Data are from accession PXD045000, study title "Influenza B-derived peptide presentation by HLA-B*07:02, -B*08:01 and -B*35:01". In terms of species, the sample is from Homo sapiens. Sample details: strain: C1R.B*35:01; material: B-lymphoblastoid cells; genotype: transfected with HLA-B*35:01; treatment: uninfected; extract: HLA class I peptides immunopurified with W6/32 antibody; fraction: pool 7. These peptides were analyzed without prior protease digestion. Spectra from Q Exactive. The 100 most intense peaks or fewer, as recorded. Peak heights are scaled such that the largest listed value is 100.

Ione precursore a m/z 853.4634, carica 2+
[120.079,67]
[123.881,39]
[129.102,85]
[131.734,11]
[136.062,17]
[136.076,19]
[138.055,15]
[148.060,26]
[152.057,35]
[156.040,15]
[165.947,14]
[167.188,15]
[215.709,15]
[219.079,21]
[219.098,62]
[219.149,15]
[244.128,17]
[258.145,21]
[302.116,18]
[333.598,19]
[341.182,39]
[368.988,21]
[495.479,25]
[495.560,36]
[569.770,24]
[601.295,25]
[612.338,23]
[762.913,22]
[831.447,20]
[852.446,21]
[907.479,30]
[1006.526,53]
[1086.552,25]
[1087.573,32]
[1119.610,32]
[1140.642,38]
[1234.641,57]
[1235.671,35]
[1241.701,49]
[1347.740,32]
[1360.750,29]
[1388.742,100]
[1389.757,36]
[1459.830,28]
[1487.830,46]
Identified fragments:
| m/z | ion |
|---|---|
| 120.079 | imm F |
| 129.102 | a2 |
| 148.060 | y1 |
| 219.098 | y2 |
| 258.145 | b3 |
| 341.182 | b4-H2O |
| 612.338 | b12-H2O++ |
| 907.479 | y8 |
| 1006.526 | y9 |
| 1119.610 | y10 |
| 1140.642 | b11 |
| 1234.641 | y11 |
| 1241.701 | b12 |
| 1347.740 | y12 |
| 1360.750 | a13 |
| 1388.742 | b13 |
| 1389.757 | b13 isotope |
| 1459.830 | a14 |
| 1487.830 | b14 |
Best hit: GVTTLDIVRANTFVAE, 99%
Precursor mass error: +4.5 ppm
Bonds covered: 11 of 15
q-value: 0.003
From protein: Malate dehydrogenase, mitochondrial (MDH2, P40926)
Precursor neutral mass: 1704.912 Da
Order taken from the database: G1-T3, R9-N11